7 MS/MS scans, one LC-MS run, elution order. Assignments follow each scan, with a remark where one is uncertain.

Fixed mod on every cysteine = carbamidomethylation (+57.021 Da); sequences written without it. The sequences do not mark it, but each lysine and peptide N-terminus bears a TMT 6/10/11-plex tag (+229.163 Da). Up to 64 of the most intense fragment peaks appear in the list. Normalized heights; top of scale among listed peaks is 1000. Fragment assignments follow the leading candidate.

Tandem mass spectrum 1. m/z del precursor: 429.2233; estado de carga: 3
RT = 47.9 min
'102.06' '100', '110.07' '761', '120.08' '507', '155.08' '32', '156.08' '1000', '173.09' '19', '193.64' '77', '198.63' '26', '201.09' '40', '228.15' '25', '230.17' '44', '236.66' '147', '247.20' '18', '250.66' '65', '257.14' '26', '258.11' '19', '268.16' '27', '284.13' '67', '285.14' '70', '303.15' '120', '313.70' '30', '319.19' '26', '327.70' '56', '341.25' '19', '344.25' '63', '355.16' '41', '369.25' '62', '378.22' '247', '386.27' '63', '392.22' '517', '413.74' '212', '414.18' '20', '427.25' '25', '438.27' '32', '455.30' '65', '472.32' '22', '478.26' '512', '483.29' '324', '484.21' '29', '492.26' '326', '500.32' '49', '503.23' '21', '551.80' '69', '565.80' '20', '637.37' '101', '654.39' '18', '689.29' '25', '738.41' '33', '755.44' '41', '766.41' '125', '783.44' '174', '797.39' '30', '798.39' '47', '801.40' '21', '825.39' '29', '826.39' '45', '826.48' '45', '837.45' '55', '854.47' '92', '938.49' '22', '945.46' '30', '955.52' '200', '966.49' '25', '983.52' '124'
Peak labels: 156.08 is y(1), 303.15 is y(2), 503.23 is y(4), 689.29 is y(6), 386.27 is b(1), 193.64 is b(1)^2, 500.32 is b(2), 250.66 is b(2)^2, 654.39 is b(4), 327.70 is b(4)^2, 783.44 is b(5), 392.22 is b(5)^2, 854.47 is b(6), 983.52 is b(7), 492.26 is b(7)^2, 565.80 is b(8)^2, 285.14 is y(2)-H2O, 414.18 is y(3)-H2O, 483.29 is b(2)-NH3, 637.37 is b(4)-NH3, 319.19 is b(4)-NH3^2, 766.41 is b(5)-NH3, 837.45 is b(6)-NH3, 966.49 is b(7)-NH3, 472.32 is a(2), 755.44 is a(5), 826.48 is a(6), 955.52 is a(7), 155.08 is int PG, 173.09 is int EA-CO, 201.09 is int EA, 258.11 is int GEA, 284.13 is int PGE, 355.16 is int PGEA, 484.21 is int PGEAE, 102.06 is imm. E, 110.07 is imm. H, 120.08 is imm. F, 230.17 is whole tag
Candidate: RNPGEAEFH (prob. 99%)
Mods: only the fixed ones | Precursor error: +5.2 ppm | Intensity explained: 75% | Species: Desulfitobacterium hafniense | Order not shown by the fragments: none

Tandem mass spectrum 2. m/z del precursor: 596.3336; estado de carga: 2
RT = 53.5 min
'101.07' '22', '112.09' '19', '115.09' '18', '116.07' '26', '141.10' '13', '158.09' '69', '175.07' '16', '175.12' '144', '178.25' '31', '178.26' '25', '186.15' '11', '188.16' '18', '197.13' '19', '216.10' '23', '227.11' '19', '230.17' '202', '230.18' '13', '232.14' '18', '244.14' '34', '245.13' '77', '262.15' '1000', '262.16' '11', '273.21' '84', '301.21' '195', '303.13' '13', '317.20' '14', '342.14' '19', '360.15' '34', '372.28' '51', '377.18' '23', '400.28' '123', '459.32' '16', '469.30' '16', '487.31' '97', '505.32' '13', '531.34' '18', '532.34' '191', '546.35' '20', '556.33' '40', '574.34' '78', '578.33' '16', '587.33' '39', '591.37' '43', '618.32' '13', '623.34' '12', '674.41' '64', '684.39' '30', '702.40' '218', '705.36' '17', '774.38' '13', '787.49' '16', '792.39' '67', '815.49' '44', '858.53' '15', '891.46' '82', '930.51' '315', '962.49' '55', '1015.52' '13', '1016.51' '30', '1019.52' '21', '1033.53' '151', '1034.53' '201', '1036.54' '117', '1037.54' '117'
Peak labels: 175.12 is y(1), 262.15 is y(2), 377.18 is y(3), 618.32 is y(5), 705.36 is y(6), 792.39 is y(7), 891.46 is y(8), 301.21 is b(1), 400.28 is b(2), 487.31 is b(3), 574.34 is b(4), 702.40 is b(5), 815.49 is b(6), 930.51 is b(7), 158.09 is y(1)-NH3, 244.14 is y(2)-H2O, 245.13 is y(2)-NH3, 360.15 is y(3)-NH3, 774.38 is y(7)-H2O, 469.30 is b(3)-H2O, 556.33 is b(4)-H2O, 684.39 is b(5)-H2O, 273.21 is a(1), 372.28 is a(2), 459.32 is a(3), 546.35 is a(4), 674.41 is a(5), 787.49 is a(6), 587.33 is precursor-H2O^2, 175.07 is int SS, 216.10 is int SQ, 303.13 is int SSQ, 101.07 is imm. Q, 112.09 is imm. R-NH3, 230.17 is whole tag
Candidate: AVSSQIDSR (prob. 99%)
Mods: only the fixed ones | Precursor error: +5.7 ppm | Intensity explained: 72% | Order not shown by the fragments: none

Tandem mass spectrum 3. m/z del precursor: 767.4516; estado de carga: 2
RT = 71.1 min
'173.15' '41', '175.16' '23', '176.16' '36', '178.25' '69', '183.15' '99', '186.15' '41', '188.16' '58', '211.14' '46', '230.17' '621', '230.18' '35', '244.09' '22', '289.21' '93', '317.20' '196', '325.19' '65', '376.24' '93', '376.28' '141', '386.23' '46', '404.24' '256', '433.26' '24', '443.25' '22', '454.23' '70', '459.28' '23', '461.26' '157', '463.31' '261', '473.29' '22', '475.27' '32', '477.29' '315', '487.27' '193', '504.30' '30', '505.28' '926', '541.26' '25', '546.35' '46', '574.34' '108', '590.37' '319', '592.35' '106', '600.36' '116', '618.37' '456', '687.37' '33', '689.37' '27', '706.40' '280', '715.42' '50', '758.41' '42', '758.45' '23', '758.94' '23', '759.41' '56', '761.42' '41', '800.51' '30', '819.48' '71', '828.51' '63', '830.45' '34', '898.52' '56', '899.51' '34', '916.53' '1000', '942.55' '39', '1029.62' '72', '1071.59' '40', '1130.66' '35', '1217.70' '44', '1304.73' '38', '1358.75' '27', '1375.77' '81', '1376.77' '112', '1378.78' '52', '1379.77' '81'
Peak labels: 376.28 is y(1), 463.31 is y(2), 592.35 is y(3), 706.40 is y(4), 819.48 is y(5), 916.53 is y(6), 1029.62 is y(7), 1130.66 is y(8), 1217.70 is y(9), 317.20 is b(1), 404.24 is b(2), 505.28 is b(3), 618.37 is b(4), 715.42 is b(5), 828.51 is b(6), 942.55 is b(7), 1071.59 is b(8), 574.34 is y(3)-H2O, 689.37 is y(4)-NH3, 898.52 is y(6)-H2O, 899.51 is y(6)-NH3, 386.23 is b(2)-H2O, 487.27 is b(3)-H2O, 600.36 is b(4)-H2O, 289.21 is a(1), 376.24 is a(2), 477.29 is a(3), 590.37 is a(4), 800.51 is a(6), 758.45 is precursor-H2O^2, 758.94 is precursor-NH3^2, 183.15 is int IP-CO, 211.14 is int IP, 244.09 is int NE, 325.19 is int PIN, 454.23 is int PINE, 541.26 is int PINES, 230.17 is whole tag
Candidate: SSTIPINESK (prob. 99%)
Mods: only the fixed ones | Precursor error: +4.6 ppm | Intensity explained: 84% | Species: Desulfitobacterium hafniense | Order not shown by the fragments: none

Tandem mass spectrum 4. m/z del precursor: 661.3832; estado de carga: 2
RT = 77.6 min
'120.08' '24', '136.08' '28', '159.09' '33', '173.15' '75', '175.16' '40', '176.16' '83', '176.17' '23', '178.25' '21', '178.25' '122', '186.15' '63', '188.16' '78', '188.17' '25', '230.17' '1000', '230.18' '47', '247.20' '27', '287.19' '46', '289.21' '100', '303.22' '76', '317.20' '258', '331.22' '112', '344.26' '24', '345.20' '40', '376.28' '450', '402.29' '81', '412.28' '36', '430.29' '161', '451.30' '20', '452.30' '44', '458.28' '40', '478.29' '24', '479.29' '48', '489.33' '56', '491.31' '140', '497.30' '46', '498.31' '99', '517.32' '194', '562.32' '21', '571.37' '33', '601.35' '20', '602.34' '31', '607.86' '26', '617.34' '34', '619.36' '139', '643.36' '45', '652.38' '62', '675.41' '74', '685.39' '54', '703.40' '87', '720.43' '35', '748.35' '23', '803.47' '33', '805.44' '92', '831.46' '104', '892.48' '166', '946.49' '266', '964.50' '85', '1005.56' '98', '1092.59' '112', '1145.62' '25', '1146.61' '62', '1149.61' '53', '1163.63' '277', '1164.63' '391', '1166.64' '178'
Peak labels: 376.28 is y(1), 491.31 is y(2), 619.36 is y(3), 805.44 is y(4), 892.48 is y(5), 1005.56 is y(6), 317.20 is b(1), 430.29 is b(2), 517.32 is b(3), 703.40 is b(4), 831.46 is b(5), 946.49 is b(6), 601.35 is y(3)-H2O, 602.34 is y(3)-NH3, 412.28 is b(2)-H2O, 685.39 is b(4)-H2O, 289.21 is a(1), 402.29 is a(2), 489.33 is a(3), 675.41 is a(4), 803.47 is a(5), 652.38 is precursor-H2O^2, 159.09 is imm. W, 230.17 is whole tag
Candidate: SLSWQDK (prob. 99%)
Mods: only the fixed ones | Precursor error: +5.7 ppm | Intensity explained: 58% | Species: Desulfitobacterium hafniense | Order not shown by the fragments: none

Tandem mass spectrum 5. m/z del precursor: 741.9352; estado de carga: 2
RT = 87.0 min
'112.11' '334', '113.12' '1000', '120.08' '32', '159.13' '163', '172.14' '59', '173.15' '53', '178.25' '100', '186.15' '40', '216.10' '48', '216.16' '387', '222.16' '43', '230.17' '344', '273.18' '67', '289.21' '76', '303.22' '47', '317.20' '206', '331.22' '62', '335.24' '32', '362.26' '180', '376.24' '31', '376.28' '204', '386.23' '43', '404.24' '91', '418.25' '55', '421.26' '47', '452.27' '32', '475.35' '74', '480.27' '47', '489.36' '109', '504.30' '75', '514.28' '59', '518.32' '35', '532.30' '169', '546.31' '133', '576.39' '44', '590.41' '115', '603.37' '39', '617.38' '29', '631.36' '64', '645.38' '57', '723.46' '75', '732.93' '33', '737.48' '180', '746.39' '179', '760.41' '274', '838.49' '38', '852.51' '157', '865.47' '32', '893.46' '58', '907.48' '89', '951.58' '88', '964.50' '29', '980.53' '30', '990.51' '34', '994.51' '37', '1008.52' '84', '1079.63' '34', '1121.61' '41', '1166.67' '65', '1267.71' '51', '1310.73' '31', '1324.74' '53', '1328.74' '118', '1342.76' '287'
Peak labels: 376.28 is y(1), 489.36 is y(2), 576.39 is y(3), 723.46 is y(4), 838.49 is y(5), 331.22 is b(1), 418.25 is b(2), 546.31 is b(3), 645.38 is b(4), 760.41 is b(5), 907.48 is b(6), 994.51 is b(7), 303.22 is a(1), 518.32 is a(3), 617.38 is a(4), 732.93 is precursor-H2O^2, 120.08 is imm. F, 230.17 is whole tag
Candidate: TSQVDFSLK (prob. 75%)

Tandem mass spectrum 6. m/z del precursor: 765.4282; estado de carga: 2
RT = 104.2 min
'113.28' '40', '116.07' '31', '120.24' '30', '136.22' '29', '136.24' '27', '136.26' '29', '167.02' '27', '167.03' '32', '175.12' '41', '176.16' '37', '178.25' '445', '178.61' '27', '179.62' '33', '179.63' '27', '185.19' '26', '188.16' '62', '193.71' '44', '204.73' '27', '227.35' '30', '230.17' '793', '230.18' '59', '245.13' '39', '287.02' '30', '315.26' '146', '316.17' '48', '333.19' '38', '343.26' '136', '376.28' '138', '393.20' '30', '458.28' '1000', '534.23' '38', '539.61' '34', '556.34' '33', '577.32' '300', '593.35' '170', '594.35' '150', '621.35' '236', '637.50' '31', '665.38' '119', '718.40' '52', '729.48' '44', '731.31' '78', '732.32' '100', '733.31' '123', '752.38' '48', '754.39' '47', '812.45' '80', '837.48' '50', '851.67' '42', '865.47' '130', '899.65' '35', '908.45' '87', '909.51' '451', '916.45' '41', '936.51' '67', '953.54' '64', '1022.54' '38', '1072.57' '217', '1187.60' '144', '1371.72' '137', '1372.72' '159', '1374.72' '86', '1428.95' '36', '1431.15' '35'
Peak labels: 376.28 is y(1), 594.35 is y(2), 665.38 is y(3), 812.45 is y(4), 909.51 is y(5), 1072.57 is y(6), 1187.60 is y(7), 343.26 is b(1), 458.28 is b(2), 621.35 is b(3), 718.40 is b(4), 865.47 is b(5), 936.51 is b(6), 577.32 is y(2)-NH3, 315.26 is a(1), 593.35 is a(3), 837.48 is a(5), 245.13 is int PF, 316.17 is int PFA, 534.23 is int PFAW(+31.99), 230.17 is whole tag
Candidate: LDYPFAW(+31.99)K (prob. 90%)
Mods: dioxidation on W7 | Precursor error: +5.7 ppm | Intensity explained: 64% | Species: Desulfitobacterium hafniense | Order not shown by the fragments: none

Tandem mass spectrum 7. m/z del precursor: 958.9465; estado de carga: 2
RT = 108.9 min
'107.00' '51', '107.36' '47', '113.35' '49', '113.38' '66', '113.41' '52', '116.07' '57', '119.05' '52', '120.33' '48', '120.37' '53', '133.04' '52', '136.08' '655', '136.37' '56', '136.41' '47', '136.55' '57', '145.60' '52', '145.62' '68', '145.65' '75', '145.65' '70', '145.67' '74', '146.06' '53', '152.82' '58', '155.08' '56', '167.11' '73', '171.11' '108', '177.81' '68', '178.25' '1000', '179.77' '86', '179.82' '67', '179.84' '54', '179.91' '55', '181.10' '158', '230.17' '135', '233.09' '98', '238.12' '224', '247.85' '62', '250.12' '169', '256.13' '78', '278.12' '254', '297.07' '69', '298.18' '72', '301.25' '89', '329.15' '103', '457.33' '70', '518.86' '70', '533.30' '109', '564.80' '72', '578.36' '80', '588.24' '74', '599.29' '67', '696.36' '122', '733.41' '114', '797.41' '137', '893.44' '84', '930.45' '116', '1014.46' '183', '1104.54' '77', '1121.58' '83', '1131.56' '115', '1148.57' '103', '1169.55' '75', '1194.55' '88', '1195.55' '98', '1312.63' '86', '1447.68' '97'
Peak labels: 329.15 is y(2), 533.30 is b(3), 696.36 is b(4), 797.41 is b(5), 1014.46 is b(7), 733.41 is b(5)-CH4SO, 893.44 is b(6)-CH4SO, 1148.57 is b(9)-CH4SO, 1194.55 is b(9)-H2O, 301.25 is a(1), 238.12 is int GPT-H2O, 256.13 is int GPT, 298.18 is int PTV, 133.04 is imm. C(cam), 136.08 is imm. Y, 230.17 is whole tag
Candidate: VGM(+15.99)YTCGPTVYNYF (prob. 75%)

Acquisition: Species of origin: Desulfitobacterium hafniense DCB-2. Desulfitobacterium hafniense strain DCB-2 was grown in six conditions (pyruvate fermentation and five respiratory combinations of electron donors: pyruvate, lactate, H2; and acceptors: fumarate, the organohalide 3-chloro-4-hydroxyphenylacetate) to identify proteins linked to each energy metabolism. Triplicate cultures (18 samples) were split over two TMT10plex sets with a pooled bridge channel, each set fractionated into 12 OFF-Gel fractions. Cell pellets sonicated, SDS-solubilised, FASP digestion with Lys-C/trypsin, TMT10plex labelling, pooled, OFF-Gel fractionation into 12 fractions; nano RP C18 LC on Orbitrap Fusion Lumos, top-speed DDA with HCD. Sample details: strain: DCB-2; material: cells; extract: OFF-Gel peptide fraction; fraction: 06. The proteins were cleaved with trypsin. Peptides were fragmented with HCD and the spectra were recorded on Orbitrap Fusion Lumos.